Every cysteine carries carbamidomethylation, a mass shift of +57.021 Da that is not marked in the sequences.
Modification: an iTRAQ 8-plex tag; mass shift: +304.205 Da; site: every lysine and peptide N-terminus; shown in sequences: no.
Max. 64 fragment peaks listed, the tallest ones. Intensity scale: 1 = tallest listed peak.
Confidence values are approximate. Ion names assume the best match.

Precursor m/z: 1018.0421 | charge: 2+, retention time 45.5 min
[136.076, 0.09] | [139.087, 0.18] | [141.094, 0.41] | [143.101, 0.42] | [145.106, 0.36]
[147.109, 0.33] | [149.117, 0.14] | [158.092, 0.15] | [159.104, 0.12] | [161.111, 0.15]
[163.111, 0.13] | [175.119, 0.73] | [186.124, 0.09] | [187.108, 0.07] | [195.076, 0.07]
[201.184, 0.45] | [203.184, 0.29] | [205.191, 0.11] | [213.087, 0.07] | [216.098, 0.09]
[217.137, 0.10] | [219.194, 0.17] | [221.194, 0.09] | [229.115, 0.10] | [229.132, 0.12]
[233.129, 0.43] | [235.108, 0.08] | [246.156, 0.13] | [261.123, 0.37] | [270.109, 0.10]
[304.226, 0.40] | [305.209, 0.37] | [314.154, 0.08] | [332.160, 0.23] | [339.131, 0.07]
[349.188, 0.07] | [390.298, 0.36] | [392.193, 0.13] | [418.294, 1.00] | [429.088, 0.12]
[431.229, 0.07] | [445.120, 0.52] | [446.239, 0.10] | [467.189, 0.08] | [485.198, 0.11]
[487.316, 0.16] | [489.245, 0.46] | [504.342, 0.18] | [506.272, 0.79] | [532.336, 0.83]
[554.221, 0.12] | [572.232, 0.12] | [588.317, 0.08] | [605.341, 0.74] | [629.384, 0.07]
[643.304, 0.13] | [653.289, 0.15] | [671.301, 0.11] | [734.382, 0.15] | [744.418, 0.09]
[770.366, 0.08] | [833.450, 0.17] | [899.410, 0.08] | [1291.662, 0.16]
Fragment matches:
m/z 175.119: y1 +R
m/z 246.156: y2 +A
m/z 506.272: y4 +PY
m/z 605.341: y5 +V
m/z 734.382: y6 +E
m/z 833.450: y7 +V
m/z 1291.662: y12
m/z 418.294: b1 +I
m/z 532.336: b2 +N
m/z 744.418: b4 +PD
m/z 158.092: y1-NH3
m/z 229.132: y2-NH3
m/z 392.193: y3-NH3
m/z 489.245: y4-NH3
m/z 588.317: y5-NH3
m/z 390.298: a1
m/z 504.342: a2
m/z 187.108: internal-SV
m/z 213.087: internal-PD
m/z 216.098: internal-SQ
m/z 229.115: internal-VE
m/z 233.129: internal-PY-CO
m/z 235.108: internal-YA
m/z 261.123: internal-PY
m/z 270.109: internal-PDG
m/z 332.160: internal-PYA
m/z 431.229: internal-VPYA
m/z 485.198: internal-PDGSQ
m/z 572.232: internal-PDGSQS
m/z 136.076: immonium Y
m/z 305.209: cleaved tag
Best hit: INPDGSQSVVEVPYAR
Confidence in the match: 99%
Mods: only the fixed ones | Elemental formula: C82[13C]7H143N24[15N]O29 | Mass error: +0.4 ppm | Explained intensity: 59% | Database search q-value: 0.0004 | Source protein: Canopy FGF signaling regulator 2 (Cnpy2, F7F9V5) | Residues: 58-73 | Order taken from the database: P3-D4, G5-V9, P13-Y14

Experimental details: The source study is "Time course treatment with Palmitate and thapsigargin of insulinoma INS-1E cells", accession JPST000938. Sample source (organism): Rattus rattus. Sample details: material: INS-1E insulinoma cells; strain: INS-1E. The digesting enzyme was trypsin. These are HCD spectra acquired on LTQ Orbitrap Velos.